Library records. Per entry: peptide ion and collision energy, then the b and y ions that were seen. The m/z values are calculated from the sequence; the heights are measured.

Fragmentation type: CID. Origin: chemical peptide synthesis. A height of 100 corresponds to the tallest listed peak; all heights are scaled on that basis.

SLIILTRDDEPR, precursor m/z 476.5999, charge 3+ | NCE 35
175.12 1 <y1+>
201.11 12 <y3++>
201.12 12 <b2+>
258.62 1 <y4++>
272.17 2 <y2+>
314.21 8 <b3+>
316.14 1 <y5++>
394.19 2 <y6++>
399.27 4 <b7++>
401.21 1 <y3+>
427.29 4 <b4+>
444.71 6 <y7++>
456.78 1 <b8++>
501.25 13 <y8++>
514.29 1 <b9++>
516.24 1 <y4+>
540.38 2 <b5+>
557.80 29 <y9++>
578.81 1 <b10++>
614.34 100 <y10++>
627.34 1 <b11++>
631.27 3 <y5+>
641.42 1 <b6+>
670.88 1 <y11++>
787.37 1 <y6+>
797.52 1 <b7+>
912.55 1 <b8+>
1027.58 1 <b9+>

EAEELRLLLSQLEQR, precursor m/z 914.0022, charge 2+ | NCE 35
303.18 17 <y2+>
330.13 1 <b3+>
421.22 2 <b7++>
432.22 4 <y3+>
437.24 1 <y7++>
459.17 2 <b4+>
534.31 3 <b9++>
545.30 6 <y4+>
550.33 3 <y9++>
572.26 5 <b5+>
628.38 3 <y10++>
673.36 11 <y5+>
684.92 100 <y11++>
698.40 5 <b12++>
728.36 17 <b6+>
749.44 45 <y12++>
760.39 32 <y6+>
813.96 14 <y13++>
826.95 11 <b14++>
841.44 17 <b7+>
849.48 84 <y14++>
873.48 43 <y7+>
954.53 16 <b8+>
986.56 22 <y8+>
1067.61 25 <b9+>
1099.65 34 <y9+>
1154.64 7 <b10+>
1255.75 3 <y10+>
1282.70 10 <b11+>
1368.83 2 <y11+>
1395.78 9 <b12+>
1497.87 2 <y12+>
1524.83 47 <b13+>
1626.92 1 <y13+>
1652.89 15 <b14+>
1697.95 1 <y14+>

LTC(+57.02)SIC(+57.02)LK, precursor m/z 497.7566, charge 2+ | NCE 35
147.11 1 <y1+>
215.14 21 <b2+>
260.20 2 <y2+>
267.16 1 <y4++>
375.17 4 <b3+>
390.69 44 <y6++>
420.23 12 <y3+>
441.21 25 <y7++>
462.20 5 <b4+>
533.31 9 <y4+>
575.29 2 <b5+>
620.34 31 <y5+>
735.32 2 <b6+>
780.37 100 <y6+>
848.40 4 <b7+>
881.42 9 <y7+>

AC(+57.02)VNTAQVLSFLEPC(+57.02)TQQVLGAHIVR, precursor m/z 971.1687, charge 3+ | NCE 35
274.19 1 <y2+>
331.14 3 <b3+>
383.24 2 <y7++>
387.27 10 <y3+>
445.19 4 <b4+>
524.33 11 <y4+>
546.23 5 <b5+>
595.37 6 <y5+>
611.36 7 <y11++>
617.27 7 <b6+>
652.39 20 <y6+>
691.37 22 <y12++>
739.90 100 <y13++>
745.33 13 <b7+>
765.47 22 <y7+>
804.42 48 <y14++>
844.40 22 <b8+>
860.96 38 <y15++>
864.54 23 <y8+>
934.50 47 <y16++>
957.48 60 <b9+>
978.01 3 <y17++>
1044.51 6 <b10+>
1084.09 59 <y19++>
1120.66 17 <y10+>
1148.12 16 <y20++>
1183.64 58 <y21++>
1191.58 24 <b11+>
1221.71 8 <y11+>
1263.12 16 <b23++>
1304.67 15 <b12+>
1319.66 10 <b24++>
1369.19 5 <b25++>
1381.74 3 <y12+>
1420.73 3 <y25++>
1433.71 11 <b13+>
1478.79 10 <y13+>
1690.79 1 <b15+>
1720.92 1 <y15+>
1955.02 1 <y17+>

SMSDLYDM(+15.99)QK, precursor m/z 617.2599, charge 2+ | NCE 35
219.08 16 <b2+>
275.17 6 <y2+>
306.11 7 <b3+>
407.19 5 <y6++>
421.14 9 <b4+>
422.21 20 <y3+>
508.22 24 <y8++>
534.22 30 <b5+>
537.23 51 <y4+>
573.74 10 <y9++>
697.29 18 <b6+>
700.30 100 <y5+>
812.31 11 <b7+>
813.38 28 <y6+>
928.41 22 <y7+>
959.35 7 <b8+>
1015.44 89 <y8+>
1087.41 11 <b9+>
1146.48 1 <y9+>

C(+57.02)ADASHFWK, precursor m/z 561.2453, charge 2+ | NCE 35
232.08 21 <b2+>
309.16 2 <y4++>
333.19 32 <y2+>
347.10 37 <b3+>
388.20 8 <y6++>
395.15 1 <b7++>
418.14 11 <b4+>
445.71 31 <y7++>
480.26 45 <y3+>
481.23 27 <y8++>
505.17 15 <b5+>
617.32 27 <y4+>
642.23 22 <b6+>
704.35 49 <y5+>
775.39 53 <y6+>
789.30 34 <b7+>
890.42 100 <y7+>
961.45 8 <y8+>
975.38 52 <b8+>

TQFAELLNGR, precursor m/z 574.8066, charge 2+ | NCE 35
175.12 1 <y1+>
230.11 33 <b2+>
232.14 7 <y2+>
346.18 24 <y3+>
351.20 1 <y6++>
377.18 16 <b3+>
448.22 8 <b4+>
459.27 28 <y4+>
460.25 10 <y8++>
524.28 3 <y9++>
577.26 1 <b5+>
690.35 11 <b6+>
701.39 26 <y6+>
772.43 35 <y7+>
803.43 13 <b7+>
917.47 3 <b8+>
919.50 100 <y8+>
974.49 1 <b9+>
1047.56 1 <y9+>

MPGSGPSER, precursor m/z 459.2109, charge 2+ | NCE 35
175.12 4 <y1+>
229.10 4 <b2+>
244.63 1 <y4++>
273.14 1 <y5++>
286.12 3 <b3+>
304.16 1 <y2+>
316.65 1 <y6++>
345.16 2 <y7++>
373.15 4 <b4+>
391.19 1 <y3+>
393.69 100 <y8++>
430.18 3 <b5+>
488.25 8 <y4+>
527.23 1 <b6+>
545.27 12 <y5+>
614.26 1 <b7+>
632.30 6 <y6+>
689.32 25 <y7+>
743.30 4 <b8+>
786.37 22 <y8+>

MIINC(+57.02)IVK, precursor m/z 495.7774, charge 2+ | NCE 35
147.11 1 <y1+>
245.13 25 <b2+>
246.18 4 <y2+>
260.15 1 <y4++>
317.17 1 <y5++>
358.22 4 <b3+>
359.27 1 <y3+>
373.72 3 <y6++>
430.26 2 <y7++>
472.26 5 <b4+>
519.30 3 <y4+>
632.29 1 <b5+>
633.34 19 <y5+>
745.37 3 <b6+>
746.42 100 <y6+>
844.44 5 <b7+>
859.51 9 <y7+>

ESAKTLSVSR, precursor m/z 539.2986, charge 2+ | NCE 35
175.12 5 <y1+>
217.08 1 <b2+>
259.13 1 <b5++>
262.15 8 <y2+>
281.17 1 <y5++>
288.12 2 <b3+>
315.68 1 <b6++>
359.19 1 <b7++>
361.22 9 <y3+>
395.74 15 <y7++>
416.21 4 <b4+>
431.26 18 <y8++>
448.25 38 <y4+>
474.78 29 <y9++>
517.26 11 <b5+>
561.34 47 <y5+>
630.35 3 <b6+>
662.38 100 <y6+>
717.38 1 <b7+>
790.48 11 <y7+>
816.45 1 <b8+>
861.52 5 <y8+>
903.48 2 <b9+>
948.55 1 <y9+>

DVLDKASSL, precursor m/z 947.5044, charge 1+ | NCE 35
328.19 6 <b3+>
377.20 1 <y4+>
443.21 24 <b4+>
505.30 19 <y5+>
571.31 21 <b5+>
620.33 25 <y6+>
642.35 100 <b6+>
729.38 61 <b7+>
733.41 24 <y7+>
816.41 54 <b8+>
832.48 25 <y8+>